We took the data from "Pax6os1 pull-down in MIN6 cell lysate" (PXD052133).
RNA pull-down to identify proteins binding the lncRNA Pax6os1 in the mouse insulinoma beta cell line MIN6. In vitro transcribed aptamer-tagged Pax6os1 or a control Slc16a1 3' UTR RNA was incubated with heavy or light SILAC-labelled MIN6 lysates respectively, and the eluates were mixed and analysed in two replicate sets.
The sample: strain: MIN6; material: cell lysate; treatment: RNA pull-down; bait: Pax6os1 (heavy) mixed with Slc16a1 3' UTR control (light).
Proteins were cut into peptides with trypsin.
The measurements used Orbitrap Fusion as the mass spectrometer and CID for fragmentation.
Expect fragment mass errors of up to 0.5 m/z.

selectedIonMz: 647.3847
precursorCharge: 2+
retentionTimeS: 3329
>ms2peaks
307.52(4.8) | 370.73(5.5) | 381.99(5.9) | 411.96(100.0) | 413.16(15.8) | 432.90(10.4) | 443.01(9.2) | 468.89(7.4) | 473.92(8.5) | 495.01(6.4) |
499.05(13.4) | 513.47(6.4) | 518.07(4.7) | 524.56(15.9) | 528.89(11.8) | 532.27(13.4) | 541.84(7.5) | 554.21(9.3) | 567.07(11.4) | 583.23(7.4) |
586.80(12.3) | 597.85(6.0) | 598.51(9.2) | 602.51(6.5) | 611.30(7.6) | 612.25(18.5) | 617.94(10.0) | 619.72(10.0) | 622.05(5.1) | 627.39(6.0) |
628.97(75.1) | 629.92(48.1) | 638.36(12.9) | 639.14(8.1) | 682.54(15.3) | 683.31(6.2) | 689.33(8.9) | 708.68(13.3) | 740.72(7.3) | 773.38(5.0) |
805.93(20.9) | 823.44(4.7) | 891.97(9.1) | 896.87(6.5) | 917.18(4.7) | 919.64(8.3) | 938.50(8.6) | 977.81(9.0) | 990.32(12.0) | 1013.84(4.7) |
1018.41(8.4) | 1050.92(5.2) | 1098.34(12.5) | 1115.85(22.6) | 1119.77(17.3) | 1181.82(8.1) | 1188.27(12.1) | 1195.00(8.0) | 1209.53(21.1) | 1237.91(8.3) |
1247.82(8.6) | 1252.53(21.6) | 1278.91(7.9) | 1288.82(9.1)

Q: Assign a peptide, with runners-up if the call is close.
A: VLQATVVAVGSGGK[Label:13C(6)15N(2)] [very strong]

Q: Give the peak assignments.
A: [(411.96, "b4"), (583.23, "y7"), (597.85, "y13(2+)"), (612.25, "b6"), (638.36, "prec-H2O(2+)"), (682.54, "y8"), (938.50, "b10")]

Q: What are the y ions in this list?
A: y7, y8 and y13.

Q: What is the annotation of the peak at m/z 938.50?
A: What appears at m/z 938.50 is b10, namely the first 10 residues (VLQATVVAVG), charge 1+.